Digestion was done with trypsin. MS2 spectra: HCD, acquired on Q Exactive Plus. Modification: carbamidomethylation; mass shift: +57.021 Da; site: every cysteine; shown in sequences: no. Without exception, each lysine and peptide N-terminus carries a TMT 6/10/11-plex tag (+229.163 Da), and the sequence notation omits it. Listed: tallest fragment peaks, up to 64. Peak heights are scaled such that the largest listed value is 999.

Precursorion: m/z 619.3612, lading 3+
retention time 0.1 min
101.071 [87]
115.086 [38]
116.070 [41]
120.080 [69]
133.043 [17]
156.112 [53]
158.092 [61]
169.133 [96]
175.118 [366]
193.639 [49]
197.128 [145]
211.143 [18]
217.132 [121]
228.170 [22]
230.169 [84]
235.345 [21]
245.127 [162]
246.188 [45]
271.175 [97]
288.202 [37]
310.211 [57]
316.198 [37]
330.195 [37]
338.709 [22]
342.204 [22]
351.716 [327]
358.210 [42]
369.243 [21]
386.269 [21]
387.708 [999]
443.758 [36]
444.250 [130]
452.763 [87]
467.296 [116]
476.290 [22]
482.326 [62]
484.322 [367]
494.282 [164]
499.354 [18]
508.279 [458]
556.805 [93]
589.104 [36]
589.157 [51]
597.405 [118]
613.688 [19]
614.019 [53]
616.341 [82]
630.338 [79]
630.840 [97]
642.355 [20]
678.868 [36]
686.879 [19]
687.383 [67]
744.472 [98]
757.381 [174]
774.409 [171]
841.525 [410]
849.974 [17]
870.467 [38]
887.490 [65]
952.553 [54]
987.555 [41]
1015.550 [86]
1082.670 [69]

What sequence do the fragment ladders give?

The precursor is at m/z 619.3612, its charge is 3+, and its neutral mass is 1855.062 Da.

y ions in order from the C-terminus, measured from water plus a proton (19.018):
y1 175.118: +156.100 = R
y2 288.202: +113.084 = L/I
y4 484.322: +196.120 = tentatively P + V, order unknown
y5 597.405: +113.083 = L/I
y6 744.472: +147.067 = F
y7 841.525: +97.053 = P
y9 1082.670: +241.145 = tentatively L/I + Q, order unknown
Remaining mass between the last y ion and MH+: 773.40 = a gap, not read here

b ions read from the N-terminal end; the starting point is a proton (1.007):
b1 386.269: +385.262 = R with the terminal +229.16
b2 499.354: +113.085 = L/I
b4 774.409: +275.055 = tentatively C(+57.02) + D, order unknown
b5 887.490: +113.081 = L/I
b6 1015.550: +128.060 = Q

These singly charged ions give only part of the sequence: RL[275.055]LQPFL[196.120]LR. L is written for L/I.

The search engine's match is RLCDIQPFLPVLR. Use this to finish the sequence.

C[+57.0215]D accounts for the 275.055 gap (calc. 275.058).
PV accounts for the 196.120 gap (calc. 196.121).
Whole peptide: calculated 1855.070 Da, measured 1855.062.

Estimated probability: 0.99
Ions assigned: [(101.071, "Imm-Q"), (120.080, "Imm-F"), (133.043, "Imm-C(cam)"), (158.092, "y1-NH3"), (169.133, "PV-CO internal"), (175.118, "y1"), (193.639, "b1^2"), (197.128, "PV internal"), (211.143, "LP internal"), (217.132, "PF-CO internal"), (230.169, "whole tag"), (245.127, "PF internal"), (271.175, "y2-NH3"), (288.202, "y2"), (310.211, "LPV internal"), (330.195, "b3^2"), (358.210, "PFL internal"), (386.269, "b1"), (387.708, "b4^2"), (444.250, "b5^2"), (467.296, "y4-NH3"), (482.326, "b2-NH3"), (484.322, "y4"), (499.354, "b2"), (508.279, "b6^2"), (556.805, "b7^2"), (597.405, "y5"), (613.688, "p-NH3^3"), (630.338, "b8^2"), (630.840, "b8^2+i"), (642.355, "b3-NH3"), (686.879, "b9^2"), (744.472, "y6"), (757.381, "b4-NH3"), (774.409, "b4"), (841.525, "y7"), (870.467, "b5-NH3"), (887.490, "b5"), (952.553, "y8-NH3"), (987.555, "a6"), (1015.550, "b6"), (1082.670, "y9")]